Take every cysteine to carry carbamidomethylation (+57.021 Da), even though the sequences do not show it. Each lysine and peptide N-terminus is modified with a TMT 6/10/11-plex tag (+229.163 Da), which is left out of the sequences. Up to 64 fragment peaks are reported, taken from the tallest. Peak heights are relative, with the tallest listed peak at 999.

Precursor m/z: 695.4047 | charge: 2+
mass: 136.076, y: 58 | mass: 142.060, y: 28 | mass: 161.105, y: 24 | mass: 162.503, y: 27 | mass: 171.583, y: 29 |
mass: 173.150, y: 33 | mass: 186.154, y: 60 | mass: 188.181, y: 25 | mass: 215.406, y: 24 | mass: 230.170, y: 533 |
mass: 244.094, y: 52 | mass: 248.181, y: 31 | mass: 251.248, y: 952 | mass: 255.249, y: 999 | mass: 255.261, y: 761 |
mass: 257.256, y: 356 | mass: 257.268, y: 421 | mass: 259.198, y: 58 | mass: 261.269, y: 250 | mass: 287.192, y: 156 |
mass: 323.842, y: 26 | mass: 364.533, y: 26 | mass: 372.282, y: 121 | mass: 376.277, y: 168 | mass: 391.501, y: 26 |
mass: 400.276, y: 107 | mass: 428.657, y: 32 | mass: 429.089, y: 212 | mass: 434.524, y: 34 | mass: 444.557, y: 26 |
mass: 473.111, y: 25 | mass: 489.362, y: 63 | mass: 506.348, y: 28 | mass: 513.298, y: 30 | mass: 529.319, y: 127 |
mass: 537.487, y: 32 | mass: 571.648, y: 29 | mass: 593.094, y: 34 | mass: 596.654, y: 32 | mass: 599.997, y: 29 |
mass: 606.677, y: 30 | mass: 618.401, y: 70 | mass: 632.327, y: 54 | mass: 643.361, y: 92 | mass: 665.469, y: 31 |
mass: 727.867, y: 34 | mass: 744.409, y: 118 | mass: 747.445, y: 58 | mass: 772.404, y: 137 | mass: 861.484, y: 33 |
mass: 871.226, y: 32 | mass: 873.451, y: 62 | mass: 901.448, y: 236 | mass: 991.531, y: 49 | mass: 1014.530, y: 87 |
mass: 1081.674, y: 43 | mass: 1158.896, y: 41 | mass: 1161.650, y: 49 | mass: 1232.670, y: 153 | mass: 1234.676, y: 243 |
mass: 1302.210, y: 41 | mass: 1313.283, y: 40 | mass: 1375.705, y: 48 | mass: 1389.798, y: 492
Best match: GIENEELK
Chance of being right: 0.99
Runners-up: none
Modified residues: only the fixed ones; Elemental formula: C55[13C]8H106N12[15N]2O20; Precursor mass error: +2.3 ppm; Matched intensity: 33%; Bond coverage: 7 of 7; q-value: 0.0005; Precursor neutral mass: 1388.795 Da
Assigned peaks: 230.170 [whole tag] | 1389.798 [parent] | 901.448 [b6] | 376.277 [y1] | 287.192 [b1] | 772.404 [b5] | 529.319 [b3] | 372.282 [a2] | 744.409 [a5] | 400.276 [b2] | 643.361 [b4] | 1014.530 [b7] | 618.401 [y3] | 489.362 [y2] | 873.451 [a6] | 259.198 [a1] | 747.445 [y4] | 861.484 [y5]

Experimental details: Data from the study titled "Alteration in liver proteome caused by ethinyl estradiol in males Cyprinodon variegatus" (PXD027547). Sample source (organism): Cyprinodon variegatus. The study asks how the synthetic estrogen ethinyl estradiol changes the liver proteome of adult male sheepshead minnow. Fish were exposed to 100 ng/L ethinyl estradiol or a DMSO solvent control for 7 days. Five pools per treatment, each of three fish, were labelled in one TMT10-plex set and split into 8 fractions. Enzyme: trypsin. Spectrometer: LTQ Orbitrap Elite.